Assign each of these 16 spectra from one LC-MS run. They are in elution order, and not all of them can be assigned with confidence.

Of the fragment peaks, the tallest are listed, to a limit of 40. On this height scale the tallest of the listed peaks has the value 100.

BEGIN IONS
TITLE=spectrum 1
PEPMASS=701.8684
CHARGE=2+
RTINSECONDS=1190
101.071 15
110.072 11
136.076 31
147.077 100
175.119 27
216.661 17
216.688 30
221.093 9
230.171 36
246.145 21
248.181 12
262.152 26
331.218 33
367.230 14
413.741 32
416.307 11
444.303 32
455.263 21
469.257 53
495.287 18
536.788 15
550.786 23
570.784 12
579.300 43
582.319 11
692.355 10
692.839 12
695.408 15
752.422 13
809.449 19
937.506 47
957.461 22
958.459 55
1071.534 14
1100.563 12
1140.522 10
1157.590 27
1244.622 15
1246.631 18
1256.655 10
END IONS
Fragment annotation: y1 (147.077) | y2 (246.145) | b1 (367.230) | b2 (495.287) | b3 (582.319) | b4 (695.408) | b5 (752.422) | b6 (809.449) | b7 (937.506) | b7²⁺ (469.257) | b8 (1100.563) | b8²⁺ (550.786) | b9 (1157.590) | b9²⁺ (579.300) | b10 (1256.655) | b9-NH3²⁺ (570.784) | int. YG (221.093) | Q immonium (101.071) | H immonium (110.072) | Y immonium (136.076) | whole tag (230.171)
Sequences that fit:
* [TMT6plex]-HQSLGGQYGVQ (0.99)

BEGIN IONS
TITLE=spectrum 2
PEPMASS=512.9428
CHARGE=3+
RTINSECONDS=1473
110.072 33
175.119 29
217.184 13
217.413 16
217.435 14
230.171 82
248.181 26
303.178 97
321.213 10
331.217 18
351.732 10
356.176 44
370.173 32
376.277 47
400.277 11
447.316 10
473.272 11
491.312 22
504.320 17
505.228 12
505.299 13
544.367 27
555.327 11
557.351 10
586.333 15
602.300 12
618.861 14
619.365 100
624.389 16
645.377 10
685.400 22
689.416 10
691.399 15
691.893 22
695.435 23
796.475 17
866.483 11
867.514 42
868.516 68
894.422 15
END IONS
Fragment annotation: y1 (175.119) | y6 (586.333) | y7 (685.400) | b2 (505.228) | b4²⁺ (370.173) | H immonium (110.072) | whole tag (230.171)
Sequences that fit:
* [TMT6plex]-N[Deamidated]C[Carbamidomethyl]PHIVVGTPGR (0.35)

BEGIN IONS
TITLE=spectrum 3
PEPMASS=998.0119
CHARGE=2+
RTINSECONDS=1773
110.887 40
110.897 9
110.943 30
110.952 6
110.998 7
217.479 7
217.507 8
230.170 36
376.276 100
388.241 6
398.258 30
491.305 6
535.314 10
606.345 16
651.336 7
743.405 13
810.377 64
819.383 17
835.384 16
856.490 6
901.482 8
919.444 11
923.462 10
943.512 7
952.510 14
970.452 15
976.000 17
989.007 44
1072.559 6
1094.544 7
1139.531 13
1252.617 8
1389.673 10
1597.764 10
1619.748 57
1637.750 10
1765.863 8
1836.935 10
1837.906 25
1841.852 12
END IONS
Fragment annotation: no assignments
Sequences that fit: unassigned

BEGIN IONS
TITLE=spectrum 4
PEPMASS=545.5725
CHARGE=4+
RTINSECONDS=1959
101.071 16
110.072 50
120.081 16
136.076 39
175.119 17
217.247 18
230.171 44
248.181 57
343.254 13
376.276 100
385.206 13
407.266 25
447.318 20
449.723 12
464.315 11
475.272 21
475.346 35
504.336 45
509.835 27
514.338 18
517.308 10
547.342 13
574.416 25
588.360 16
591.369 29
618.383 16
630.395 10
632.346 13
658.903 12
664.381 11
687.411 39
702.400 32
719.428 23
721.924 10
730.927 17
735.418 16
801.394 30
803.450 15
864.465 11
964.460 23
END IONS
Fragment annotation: y1 (376.276) | y2 (447.318) | y3 (504.336) | y4 (591.369) | y5 (719.428) | b1 (343.254) | b7²⁺ (509.835) | b10²⁺ (630.395) | b11²⁺ (658.903) | b12²⁺ (687.411) | b13²⁺ (730.927) | y5-NH3 (702.400) | b13-H2O²⁺ (721.924) | Q immonium (101.071) | whole tag (230.171)
Sequences that fit:
* [TMT6plex]-LPSR[Dimethyl]PPLPGSGGSQSGAK[TMT6plex] (0.80)

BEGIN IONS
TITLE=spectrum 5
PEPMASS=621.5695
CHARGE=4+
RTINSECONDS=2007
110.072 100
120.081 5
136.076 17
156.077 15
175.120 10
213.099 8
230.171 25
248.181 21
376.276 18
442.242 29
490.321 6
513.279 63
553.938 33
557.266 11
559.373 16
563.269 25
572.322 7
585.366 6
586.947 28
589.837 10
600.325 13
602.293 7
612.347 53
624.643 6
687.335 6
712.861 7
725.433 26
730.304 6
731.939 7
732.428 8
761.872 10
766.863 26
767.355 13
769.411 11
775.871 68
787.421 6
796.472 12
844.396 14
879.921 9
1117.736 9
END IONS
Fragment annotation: y1 (175.120) | y4 (442.242) | y5 (513.279) | y6 (612.347) | y7 (725.433) | y8 (796.472) | b3 (572.322) | b9²⁺ (602.293) | b12²⁺ (775.871) | b13²⁺ (844.396) | b13³⁺ (563.269) | b14²⁺ (879.921) | b14³⁺ (586.947) | b15³⁺ (624.643) | b12-H2O²⁺ (766.863) | b12-NH3²⁺ (767.355) | H immonium (110.072) | Y immonium (136.076) | whole tag (230.171)
Sequences that fit:
* [TMT6plex]-NIDDGTSDRPYSHALVAGID[Dehydrated]R (0.40)

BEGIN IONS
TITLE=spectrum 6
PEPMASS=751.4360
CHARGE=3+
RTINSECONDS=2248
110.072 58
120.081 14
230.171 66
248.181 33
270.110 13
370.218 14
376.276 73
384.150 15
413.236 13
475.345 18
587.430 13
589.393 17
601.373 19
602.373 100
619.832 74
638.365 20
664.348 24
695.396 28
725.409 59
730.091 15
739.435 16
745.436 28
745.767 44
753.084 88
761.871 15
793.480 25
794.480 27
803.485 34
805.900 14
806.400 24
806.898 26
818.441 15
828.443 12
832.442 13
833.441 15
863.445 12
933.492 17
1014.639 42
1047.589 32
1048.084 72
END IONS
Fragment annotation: no assignments
Sequences that fit: none found

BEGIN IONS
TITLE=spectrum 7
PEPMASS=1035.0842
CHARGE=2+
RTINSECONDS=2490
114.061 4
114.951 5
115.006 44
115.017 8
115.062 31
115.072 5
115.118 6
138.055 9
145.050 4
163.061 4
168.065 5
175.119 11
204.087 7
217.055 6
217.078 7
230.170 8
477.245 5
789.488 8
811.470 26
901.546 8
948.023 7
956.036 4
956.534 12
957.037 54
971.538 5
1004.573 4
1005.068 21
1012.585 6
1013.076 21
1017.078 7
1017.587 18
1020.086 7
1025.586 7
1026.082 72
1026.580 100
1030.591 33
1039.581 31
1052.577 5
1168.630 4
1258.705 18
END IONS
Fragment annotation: y1 (175.119) | y5 (477.245) | y9 (901.546) | y10 (1030.591) | y12 (1258.705) | b3 (811.470) | b5 (1039.581) | b6 (1168.630) | b14²⁺ (948.023) | y10-H2O (1012.585) | parent-H2O²⁺ (1026.082) | parent-NH3²⁺ (1026.580) | whole tag (230.170)
Sequences that fit:
* [TMT6plex]-K[TMT6plex]SDIDEIVLVGGSTR + a sodium ion in place of a proton (+21.982 Da) (site open) (0.40)

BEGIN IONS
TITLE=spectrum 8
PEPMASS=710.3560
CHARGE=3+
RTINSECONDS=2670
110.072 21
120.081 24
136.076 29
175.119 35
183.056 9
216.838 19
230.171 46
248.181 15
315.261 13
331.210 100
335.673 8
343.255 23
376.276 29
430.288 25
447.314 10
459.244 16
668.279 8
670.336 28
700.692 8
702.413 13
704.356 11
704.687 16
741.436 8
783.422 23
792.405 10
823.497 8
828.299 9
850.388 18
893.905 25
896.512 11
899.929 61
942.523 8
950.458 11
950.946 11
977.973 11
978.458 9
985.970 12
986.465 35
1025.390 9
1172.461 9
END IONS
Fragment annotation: y1 (175.119) | y3 (331.210) | y7 (792.405) | y15²⁺ (850.388) | y16²⁺ (893.905) | b1 (343.255) | b2 (430.288) | a1 (315.261) | parent-H2O³⁺ (704.356) | parent-NH3³⁺ (704.687) | F immonium (120.081) | Y immonium (136.076) | whole tag (230.171)
Sequences that fit:
* [TMT6plex]-LSPPYSSPQEFAQDVGR, carrying a sodium ion in place of a proton (+21.982 Da) at an undetermined site (0.40)

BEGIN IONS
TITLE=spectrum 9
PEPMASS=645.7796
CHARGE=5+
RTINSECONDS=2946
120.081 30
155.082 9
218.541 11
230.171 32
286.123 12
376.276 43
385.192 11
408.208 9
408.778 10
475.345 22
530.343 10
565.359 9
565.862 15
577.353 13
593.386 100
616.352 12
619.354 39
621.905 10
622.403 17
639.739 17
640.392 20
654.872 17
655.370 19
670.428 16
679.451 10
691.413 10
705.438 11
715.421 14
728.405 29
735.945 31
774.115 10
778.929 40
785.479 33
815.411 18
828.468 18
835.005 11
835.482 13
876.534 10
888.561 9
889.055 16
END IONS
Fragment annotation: y1 (376.276) | y2 (475.345) | y5 (828.468) | y9²⁺ (619.354) | y10²⁺ (654.872) | y11²⁺ (728.405) | y12²⁺ (778.929) | b4 (616.352) | b5 (715.421) | b7²⁺ (593.386) | b9²⁺ (670.428) | b10²⁺ (735.945) | b11²⁺ (785.479) | b12²⁺ (835.005) | b13-H2O²⁺ (876.534) | int. PG (155.082) | int. PGM (286.123) | int. PGMV (385.192) | F immonium (120.081) | whole tag (230.171) | y10²⁺ M+1 (655.370)
Sequences that fit:
* [TMT6plex]-VETGVLK[TMT6plex]PGMVVTFAPVNVTTEVK[TMT6plex] + a sodium ion in place of a proton (+21.982 Da) (site open) (0.90)

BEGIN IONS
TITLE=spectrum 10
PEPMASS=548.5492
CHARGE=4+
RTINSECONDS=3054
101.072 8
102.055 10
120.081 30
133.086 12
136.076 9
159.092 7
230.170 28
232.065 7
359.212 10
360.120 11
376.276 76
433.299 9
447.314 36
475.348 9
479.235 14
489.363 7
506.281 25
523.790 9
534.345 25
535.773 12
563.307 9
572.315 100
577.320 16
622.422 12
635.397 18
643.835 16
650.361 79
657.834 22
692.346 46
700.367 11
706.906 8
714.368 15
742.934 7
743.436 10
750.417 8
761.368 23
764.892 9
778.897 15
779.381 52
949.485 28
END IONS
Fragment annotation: y1 (376.276) | y2 (447.314) | y3 (534.345) | y4 (635.397) | y7²⁺ (523.790) | y8²⁺ (572.315) | y10²⁺ (650.361) | y11²⁺ (706.906) | y12²⁺ (750.417) | b1 (359.212) | b2 (506.281) | b3 (577.320) | b4 (692.346) | b5 (779.381) | b7 (949.485) | y8-H2O²⁺ (563.307) | b5-H2O (761.368) | E immonium (102.055) | F immonium (120.081) | whole tag (230.170)
Sequences that fit:
* [TMT6plex]-EFADSLGVPFLETSAK[TMT6plex], carrying a sodium ion in place of a proton (+21.982 Da) at an undetermined site (0.90)

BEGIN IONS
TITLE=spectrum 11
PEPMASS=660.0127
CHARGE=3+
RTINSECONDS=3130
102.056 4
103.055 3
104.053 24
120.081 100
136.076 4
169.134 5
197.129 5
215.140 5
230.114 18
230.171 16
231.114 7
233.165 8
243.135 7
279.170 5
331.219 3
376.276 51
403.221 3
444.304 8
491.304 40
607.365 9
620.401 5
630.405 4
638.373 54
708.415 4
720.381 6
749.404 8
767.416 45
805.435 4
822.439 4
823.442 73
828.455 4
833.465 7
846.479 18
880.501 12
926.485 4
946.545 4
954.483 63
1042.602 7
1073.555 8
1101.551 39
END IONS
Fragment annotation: y2 (230.114) | b1 (331.219) | b4 (720.381) | b5 (833.465) | b6 (946.545) | E immonium (102.056) | M immonium (104.053) | F immonium (120.081) | whole tag (230.171)
Sequences that fit:
* [TMT6plex]-TM[Oxidation]LELLNQLDGFQPN (0.35)

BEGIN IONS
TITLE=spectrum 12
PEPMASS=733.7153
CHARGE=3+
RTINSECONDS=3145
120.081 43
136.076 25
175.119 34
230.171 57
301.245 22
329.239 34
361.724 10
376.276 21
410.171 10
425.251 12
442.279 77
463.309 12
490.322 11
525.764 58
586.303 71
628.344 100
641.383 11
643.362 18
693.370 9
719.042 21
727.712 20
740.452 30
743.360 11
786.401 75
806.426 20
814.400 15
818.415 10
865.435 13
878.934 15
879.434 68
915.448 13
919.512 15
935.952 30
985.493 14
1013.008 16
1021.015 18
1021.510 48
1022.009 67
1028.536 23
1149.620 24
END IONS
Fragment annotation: y1 (175.119) | y4 (442.279) | y6 (628.344) | y7 (743.360) | y8 (814.400) | y9 (915.448) | y10 (1028.536) | y16²⁺ (878.934) | y17²⁺ (935.952) | b1 (329.239) | b4 (641.383) | b5 (740.452) | y4-NH3 (425.251) | a1 (301.245) | parent-H2O³⁺ (727.712) | F immonium (120.081) | whole tag (230.171)
Sequences that fit:
* [TMT6plex]-VNPTVFFDITADGEPLGR + a sodium ion in place of a proton (+21.982 Da) (site open) (0.90)

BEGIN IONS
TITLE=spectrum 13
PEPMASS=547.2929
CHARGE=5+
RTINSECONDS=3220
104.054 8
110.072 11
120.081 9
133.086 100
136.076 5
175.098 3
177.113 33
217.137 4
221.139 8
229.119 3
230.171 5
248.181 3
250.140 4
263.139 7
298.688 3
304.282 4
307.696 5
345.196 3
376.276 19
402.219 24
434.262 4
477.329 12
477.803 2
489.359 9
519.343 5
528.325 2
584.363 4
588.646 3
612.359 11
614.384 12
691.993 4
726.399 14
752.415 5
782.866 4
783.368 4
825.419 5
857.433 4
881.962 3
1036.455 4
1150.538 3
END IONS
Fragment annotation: y1 (376.276) | y2 (477.329) | y3 (614.384) | y3²⁺ (307.696) | y6²⁺ (477.803) | y7²⁺ (528.325) | y13²⁺ (825.419) | y14²⁺ (881.962) | b1 (345.196) | b2 (402.219) | b4 (612.359) | b5 (726.399) | b6 (857.433) | y3-H2O²⁺ (298.688) | a4 (584.363) | M immonium (104.054) | H immonium (110.072) | whole tag (230.171)
Sequences that fit:
* [TMT6plex]-DGPLNMILDDGGDLTNLIHTK[TMT6plex] with a sodium ion in place of a proton (+21.982 Da) (unlocalised) (0.90)

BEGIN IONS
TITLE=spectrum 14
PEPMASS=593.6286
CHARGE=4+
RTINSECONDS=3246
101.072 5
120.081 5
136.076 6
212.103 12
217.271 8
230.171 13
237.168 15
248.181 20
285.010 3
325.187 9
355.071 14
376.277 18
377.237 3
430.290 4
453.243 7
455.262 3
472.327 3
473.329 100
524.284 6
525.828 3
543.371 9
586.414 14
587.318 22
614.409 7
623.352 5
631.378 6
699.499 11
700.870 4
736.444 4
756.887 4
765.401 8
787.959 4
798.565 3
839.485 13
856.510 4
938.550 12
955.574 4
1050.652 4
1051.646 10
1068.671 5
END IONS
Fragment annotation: no assignments
Sequences that fit: unknown

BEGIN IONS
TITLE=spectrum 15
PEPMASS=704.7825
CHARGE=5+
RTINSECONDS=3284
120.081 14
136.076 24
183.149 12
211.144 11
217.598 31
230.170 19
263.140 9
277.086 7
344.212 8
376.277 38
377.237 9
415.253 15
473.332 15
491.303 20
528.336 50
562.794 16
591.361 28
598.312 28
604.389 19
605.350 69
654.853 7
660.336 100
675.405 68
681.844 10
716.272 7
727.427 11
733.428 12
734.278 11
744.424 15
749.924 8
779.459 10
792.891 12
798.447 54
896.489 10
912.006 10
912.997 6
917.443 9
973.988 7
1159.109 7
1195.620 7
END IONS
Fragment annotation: no assignments
Sequences that fit: no confident match

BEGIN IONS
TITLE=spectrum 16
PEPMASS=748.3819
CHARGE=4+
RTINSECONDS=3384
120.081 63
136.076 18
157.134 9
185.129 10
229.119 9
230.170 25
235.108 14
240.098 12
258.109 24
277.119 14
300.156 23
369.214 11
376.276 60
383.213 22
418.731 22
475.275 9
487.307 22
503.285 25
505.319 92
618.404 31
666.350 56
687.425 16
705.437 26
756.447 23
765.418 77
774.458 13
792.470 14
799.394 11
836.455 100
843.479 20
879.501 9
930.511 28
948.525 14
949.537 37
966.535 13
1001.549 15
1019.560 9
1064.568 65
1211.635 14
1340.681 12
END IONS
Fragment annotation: no assignments
Sequences that fit: unidentified

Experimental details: In terms of species, the sample is from Rattus norvegicus. The sample: material: adenohypophysis; multiplexed conditions: negative control and GnRH (gonadorelin) treated. Proteins were proteolysed with trypsin. Run on Q Exactive HF, fragmented with HCD.